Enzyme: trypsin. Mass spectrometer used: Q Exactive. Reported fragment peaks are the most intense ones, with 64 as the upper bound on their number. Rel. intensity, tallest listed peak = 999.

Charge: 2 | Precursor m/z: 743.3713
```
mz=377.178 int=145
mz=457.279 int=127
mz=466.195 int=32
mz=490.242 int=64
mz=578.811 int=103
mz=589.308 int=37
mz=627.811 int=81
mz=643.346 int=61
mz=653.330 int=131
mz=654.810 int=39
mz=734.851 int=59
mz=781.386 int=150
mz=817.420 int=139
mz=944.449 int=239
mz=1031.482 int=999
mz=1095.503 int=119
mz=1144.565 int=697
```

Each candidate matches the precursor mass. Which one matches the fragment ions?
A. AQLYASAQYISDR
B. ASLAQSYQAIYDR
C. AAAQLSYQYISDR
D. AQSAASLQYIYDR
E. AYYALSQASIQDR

C, which is AAAQLSYQYISDR. How many b and y ions does each candidate match? 3 for A, 0 for B, 6 for C, 0 for D and 1 for E.

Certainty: firm, 99%
Assigned peaks: 377.178 y3 | 653.330 y5 | 781.386 y6 | 944.449 y7 | 1031.482 y8 | 1144.565 y9 | 627.811 y10-H2O(2+) | 734.851 precursor-NH3(2+)